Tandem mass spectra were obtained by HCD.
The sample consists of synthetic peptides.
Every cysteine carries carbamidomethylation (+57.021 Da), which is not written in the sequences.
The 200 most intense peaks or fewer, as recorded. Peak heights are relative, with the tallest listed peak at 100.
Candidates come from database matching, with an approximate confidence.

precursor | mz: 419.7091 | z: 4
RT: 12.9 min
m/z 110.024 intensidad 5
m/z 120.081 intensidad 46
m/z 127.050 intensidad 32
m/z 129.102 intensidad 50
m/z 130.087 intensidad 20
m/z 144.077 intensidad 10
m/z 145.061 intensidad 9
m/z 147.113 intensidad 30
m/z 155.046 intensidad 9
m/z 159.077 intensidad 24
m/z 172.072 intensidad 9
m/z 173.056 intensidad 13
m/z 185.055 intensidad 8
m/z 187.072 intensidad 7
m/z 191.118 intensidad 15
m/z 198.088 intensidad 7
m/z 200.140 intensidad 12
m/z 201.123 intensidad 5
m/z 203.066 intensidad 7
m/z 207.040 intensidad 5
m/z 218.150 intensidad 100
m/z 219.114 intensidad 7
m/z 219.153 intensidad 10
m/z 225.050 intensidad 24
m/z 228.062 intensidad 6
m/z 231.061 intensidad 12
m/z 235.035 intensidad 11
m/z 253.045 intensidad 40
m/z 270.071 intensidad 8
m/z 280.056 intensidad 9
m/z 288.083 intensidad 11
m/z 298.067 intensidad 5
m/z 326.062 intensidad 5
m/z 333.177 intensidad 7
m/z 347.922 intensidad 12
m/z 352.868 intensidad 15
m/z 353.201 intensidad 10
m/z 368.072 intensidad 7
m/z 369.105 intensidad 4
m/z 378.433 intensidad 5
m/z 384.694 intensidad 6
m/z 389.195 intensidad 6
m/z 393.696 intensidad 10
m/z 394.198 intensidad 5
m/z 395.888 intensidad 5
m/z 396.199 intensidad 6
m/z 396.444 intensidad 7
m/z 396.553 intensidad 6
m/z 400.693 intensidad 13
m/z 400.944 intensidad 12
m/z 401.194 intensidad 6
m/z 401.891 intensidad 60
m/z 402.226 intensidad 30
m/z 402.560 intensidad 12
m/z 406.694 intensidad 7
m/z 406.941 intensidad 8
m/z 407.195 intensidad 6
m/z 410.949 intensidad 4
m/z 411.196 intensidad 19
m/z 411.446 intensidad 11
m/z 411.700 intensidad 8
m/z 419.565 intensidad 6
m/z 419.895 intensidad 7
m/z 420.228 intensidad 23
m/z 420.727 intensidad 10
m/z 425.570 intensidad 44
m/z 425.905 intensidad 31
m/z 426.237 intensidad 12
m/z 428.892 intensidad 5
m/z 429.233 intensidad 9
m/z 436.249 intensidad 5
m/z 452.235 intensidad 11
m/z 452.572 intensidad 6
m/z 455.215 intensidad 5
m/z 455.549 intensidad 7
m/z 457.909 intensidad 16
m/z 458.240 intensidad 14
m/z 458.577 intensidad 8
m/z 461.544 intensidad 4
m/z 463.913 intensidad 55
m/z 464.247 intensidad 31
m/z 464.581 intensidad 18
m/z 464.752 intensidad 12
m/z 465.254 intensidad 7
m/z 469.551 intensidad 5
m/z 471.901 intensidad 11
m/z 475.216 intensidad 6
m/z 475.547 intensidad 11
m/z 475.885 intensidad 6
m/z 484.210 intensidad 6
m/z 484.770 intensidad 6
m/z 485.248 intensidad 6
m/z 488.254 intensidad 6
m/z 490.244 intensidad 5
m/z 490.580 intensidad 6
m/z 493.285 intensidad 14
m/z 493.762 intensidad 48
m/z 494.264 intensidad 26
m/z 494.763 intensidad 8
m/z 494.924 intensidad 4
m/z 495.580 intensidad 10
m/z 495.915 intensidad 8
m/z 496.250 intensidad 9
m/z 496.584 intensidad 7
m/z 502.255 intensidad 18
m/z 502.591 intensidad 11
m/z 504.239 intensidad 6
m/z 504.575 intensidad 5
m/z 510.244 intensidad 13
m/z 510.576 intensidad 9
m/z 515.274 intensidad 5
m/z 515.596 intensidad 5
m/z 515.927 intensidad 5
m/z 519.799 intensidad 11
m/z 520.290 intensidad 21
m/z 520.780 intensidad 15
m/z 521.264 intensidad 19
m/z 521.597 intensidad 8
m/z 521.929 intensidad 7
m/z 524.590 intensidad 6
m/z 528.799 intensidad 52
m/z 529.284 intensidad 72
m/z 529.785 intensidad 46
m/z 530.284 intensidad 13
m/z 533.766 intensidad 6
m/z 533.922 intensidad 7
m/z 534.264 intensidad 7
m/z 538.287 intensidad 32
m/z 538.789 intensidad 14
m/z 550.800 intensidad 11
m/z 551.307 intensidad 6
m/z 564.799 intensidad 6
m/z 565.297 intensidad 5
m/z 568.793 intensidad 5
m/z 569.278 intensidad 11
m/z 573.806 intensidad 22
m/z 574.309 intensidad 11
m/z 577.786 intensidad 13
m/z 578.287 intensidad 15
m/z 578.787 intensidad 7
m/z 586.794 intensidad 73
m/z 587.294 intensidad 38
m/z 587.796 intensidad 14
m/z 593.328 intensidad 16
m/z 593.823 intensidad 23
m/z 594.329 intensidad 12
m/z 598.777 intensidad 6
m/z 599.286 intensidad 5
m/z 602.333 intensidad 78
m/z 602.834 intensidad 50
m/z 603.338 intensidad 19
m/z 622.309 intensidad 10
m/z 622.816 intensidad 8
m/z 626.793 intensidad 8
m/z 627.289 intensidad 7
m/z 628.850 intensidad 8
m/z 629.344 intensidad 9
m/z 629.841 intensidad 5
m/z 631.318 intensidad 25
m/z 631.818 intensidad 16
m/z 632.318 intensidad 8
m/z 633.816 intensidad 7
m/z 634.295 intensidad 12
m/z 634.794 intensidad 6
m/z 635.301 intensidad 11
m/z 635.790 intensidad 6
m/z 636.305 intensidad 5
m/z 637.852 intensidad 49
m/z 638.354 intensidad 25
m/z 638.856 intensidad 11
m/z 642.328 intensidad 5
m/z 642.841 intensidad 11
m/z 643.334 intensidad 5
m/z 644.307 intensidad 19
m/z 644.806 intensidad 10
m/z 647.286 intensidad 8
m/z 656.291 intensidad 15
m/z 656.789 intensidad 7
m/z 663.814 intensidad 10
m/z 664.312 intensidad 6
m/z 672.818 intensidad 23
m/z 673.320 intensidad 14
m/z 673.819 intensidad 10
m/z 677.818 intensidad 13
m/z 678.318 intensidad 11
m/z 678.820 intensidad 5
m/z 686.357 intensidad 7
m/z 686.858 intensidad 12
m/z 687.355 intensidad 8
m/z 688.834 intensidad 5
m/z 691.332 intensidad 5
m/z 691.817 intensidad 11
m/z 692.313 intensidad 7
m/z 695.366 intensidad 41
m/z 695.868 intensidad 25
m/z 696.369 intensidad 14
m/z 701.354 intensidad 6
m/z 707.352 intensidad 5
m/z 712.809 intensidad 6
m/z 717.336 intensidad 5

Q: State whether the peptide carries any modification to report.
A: No, none.

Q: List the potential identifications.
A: NGDDAFAKRPRDDAK
Probability: 0.99
Alternative assignments: none

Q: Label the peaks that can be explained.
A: 120.08 -> imm(F), 129.10 -> y1-H2O, 130.09 -> y1-NH3, 144.08 -> a2, 145.06 -> int GD-CO, 147.11 -> y1, 155.05 -> b2-NH3, 159.08 -> int DA-CO, 172.07 -> b2, 173.06 -> int GD, 187.07 -> int DA, 191.12 -> int AF-CO, 200.14 -> y2-H2O, 201.12 -> y2-NH3, 203.07 -> int DD-CO, 218.15 -> y2, 219.11 -> int AF, 219.15 -> y2 iso1, 231.06 -> int DD, 270.07 -> b3-NH3, 288.08 -> int GDD, 333.18 -> y3, 352.87 -> y9+++, 353.20 -> y9+++ iso1, 401.89 -> y10+++, 402.23 -> y10+++ iso1, 402.56 -> y10+++ iso2, 425.57 -> y11+++, 425.91 -> y11+++ iso1, 426.24 -> y11+++ iso2, 429.23 -> y7++, 463.91 -> y12+++, 464.25 -> y12+++ iso1, 464.58 -> y12+++ iso2, 484.77 -> y8-NH3++, 493.29 -> y8++, 502.26 -> y13+++, 502.59 -> y13+++ iso1, 519.80 -> y9-H2O++, 520.29 -> y9-NH3++, 521.26 -> y14+++, 521.60 -> y14+++ iso1, 521.93 -> y14+++ iso2, 528.80 -> y9++, 593.33 -> y10-H2O++, 593.82 -> y10-NH3++, 594.33 -> y10-NH3++ iso1, 602.33 -> y10++, 602.83 -> y10++ iso1, 603.34 -> y10++ iso2, 628.85 -> y11-H2O++, 629.34 -> y11-NH3++, 629.84 -> y11-NH3++ iso1, 637.85 -> y11++, 638.35 -> y11++ iso1, 638.86 -> y11++ iso2, 663.81 -> b12-NH3++, 664.31 -> b12-NH3++ iso1, 686.36 -> y12-H2O++, 686.86 -> y12-NH3++, 687.36 -> y12-NH3++ iso1, 695.37 -> y12++, 695.87 -> y12++ iso1, 696.37 -> y12++ iso2, 701.35 -> y6